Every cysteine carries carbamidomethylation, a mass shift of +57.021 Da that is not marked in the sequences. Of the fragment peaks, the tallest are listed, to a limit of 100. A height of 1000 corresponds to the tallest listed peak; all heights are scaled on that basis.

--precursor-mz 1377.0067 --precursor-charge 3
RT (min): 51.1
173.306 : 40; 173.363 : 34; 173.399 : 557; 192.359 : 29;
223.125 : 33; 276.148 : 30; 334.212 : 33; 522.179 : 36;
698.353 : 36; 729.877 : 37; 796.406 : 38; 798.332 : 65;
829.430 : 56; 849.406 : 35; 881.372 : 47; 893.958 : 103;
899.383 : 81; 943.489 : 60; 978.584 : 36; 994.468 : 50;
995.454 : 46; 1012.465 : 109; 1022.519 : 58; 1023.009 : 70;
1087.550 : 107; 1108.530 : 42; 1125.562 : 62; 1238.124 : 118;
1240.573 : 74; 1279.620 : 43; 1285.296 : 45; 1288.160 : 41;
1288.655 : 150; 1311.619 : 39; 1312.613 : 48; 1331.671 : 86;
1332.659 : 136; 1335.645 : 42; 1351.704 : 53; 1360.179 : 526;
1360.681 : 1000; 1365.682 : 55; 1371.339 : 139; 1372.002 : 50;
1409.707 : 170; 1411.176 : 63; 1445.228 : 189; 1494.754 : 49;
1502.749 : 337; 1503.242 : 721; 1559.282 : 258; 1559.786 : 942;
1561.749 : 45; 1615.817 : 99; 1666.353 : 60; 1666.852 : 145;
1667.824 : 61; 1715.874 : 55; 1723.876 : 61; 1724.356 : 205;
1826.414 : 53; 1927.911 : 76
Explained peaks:
mz,ion
829.430,y16^2
893.958,y17^2 +E
943.489,y18^2 +V
1022.519,y20^2 +SA
1288.160,y25^2
1331.671,y26^2 +S
1360.179,y27^2 +G
1409.707,y28^2 +V
1445.228,y29^2 +A
1502.749,y30^2 +D
1559.282,y31^2 +I
1615.817,y32^2 +I
1666.353,y33^2 +T
1723.876,y34^2 +D
798.332,b7
899.383,b8 +T
1012.465,b9 +I
1125.562,b10 +I
1240.573,b11 +D
1311.619,b12 +A
1279.620,y25-NH3^2
881.372,b8-H2O
994.468,b9-H2O
1371.339,precursor-NH3^3
1312.613,b12 13C
1360.681,y27^2 13C
1503.242,y30^2 13C
1666.852,y33^2 13C
Sequence: YLSDGFDTIIDAVGSTSTIESAVETVRPGGEVIMAGMPSR - 90%
Mods: none
Chemical formula: C177H286N46O63S2
Theoretical neutral mass: 4128.0031 Da
Precursor error: -1.2 ppm
Intensity explained: 58%
Backbone bonds with an ion: 14 of 39
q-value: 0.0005
From protein: D-arabitol-phosphate dehydrogenase (FEAC_14390, A0A0D8FX06)
Residues: 265-304
Taxon: Ferrimicrobium acidiphilum

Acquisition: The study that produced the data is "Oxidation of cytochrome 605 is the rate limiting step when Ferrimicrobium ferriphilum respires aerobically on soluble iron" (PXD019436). Organism of origin: Ferrimicrobium acidiphilum DSM 19497. The digest was prepared with trypsin. Spectra from Orbitrap Fusion, fragmentation method HCD.